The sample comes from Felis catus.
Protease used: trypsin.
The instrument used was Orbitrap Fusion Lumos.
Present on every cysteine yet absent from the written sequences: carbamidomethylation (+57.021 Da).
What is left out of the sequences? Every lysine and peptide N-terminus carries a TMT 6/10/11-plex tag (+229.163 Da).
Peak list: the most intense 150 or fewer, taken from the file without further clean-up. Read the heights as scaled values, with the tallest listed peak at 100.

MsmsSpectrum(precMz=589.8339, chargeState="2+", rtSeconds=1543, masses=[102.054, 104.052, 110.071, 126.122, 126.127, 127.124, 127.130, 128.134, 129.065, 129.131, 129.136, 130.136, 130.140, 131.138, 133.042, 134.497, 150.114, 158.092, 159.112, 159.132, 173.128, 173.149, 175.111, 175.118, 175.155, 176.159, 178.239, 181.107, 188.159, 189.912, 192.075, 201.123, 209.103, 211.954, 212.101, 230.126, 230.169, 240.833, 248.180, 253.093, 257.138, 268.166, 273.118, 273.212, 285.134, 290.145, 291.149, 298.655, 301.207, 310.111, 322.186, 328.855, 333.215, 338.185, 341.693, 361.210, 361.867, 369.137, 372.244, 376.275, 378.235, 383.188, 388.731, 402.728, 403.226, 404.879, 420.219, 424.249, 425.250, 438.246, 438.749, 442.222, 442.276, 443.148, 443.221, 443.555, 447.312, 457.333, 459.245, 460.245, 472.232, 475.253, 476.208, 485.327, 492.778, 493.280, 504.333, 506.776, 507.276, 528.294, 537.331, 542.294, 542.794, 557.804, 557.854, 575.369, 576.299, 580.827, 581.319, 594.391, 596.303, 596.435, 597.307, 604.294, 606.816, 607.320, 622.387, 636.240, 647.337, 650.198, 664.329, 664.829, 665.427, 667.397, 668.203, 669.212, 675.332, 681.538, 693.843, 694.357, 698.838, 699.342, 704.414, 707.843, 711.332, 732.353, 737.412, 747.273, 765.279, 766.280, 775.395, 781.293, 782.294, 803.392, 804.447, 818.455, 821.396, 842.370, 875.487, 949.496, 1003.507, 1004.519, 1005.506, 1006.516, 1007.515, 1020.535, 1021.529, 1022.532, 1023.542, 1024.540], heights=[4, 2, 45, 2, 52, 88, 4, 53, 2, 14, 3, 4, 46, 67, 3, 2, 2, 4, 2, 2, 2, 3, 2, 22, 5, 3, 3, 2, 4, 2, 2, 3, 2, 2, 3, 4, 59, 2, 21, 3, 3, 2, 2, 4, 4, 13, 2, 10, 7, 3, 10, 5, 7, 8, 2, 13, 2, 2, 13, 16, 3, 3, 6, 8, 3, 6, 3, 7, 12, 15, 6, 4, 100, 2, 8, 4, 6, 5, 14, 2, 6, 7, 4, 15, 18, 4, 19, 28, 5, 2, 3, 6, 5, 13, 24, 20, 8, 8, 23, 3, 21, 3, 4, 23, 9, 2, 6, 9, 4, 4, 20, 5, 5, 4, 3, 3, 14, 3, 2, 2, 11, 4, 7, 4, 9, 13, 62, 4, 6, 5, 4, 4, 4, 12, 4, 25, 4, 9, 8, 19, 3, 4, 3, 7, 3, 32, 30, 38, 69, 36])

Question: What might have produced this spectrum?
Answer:
- MNEAGAK [99%]

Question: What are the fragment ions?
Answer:
102.054 → immonium E
104.052 → immonium M
126.122 → reporter ion
126.127 → reporter ion
127.124 → reporter ion
127.130 → reporter ion
128.134 → reporter ion
129.131 → reporter ion
129.136 → reporter ion
130.136 → reporter ion
130.140 → reporter ion
131.138 → reporter ion
230.169 → tag ion
333.215 → a1
361.210 → b1
376.275 → y1
447.312 → y2
475.253 → b2
504.333 → y3
575.369 → y4
576.299 → a3
580.827 → precursor-H2O(2+)
581.319 → precursor-NH3(2+)
604.294 → b3
647.337 → a4
675.332 → b4
704.414 → y5
732.353 → b5
775.395 → a6
803.392 → b6
818.455 → y6

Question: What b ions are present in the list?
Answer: b1, b2, b3, b4, b5 and b6.

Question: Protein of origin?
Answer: Angiotensin-converting enzyme 2 (ACE2, Q56H28), residues 62 to 68; it is shared, with other genes numbering 1.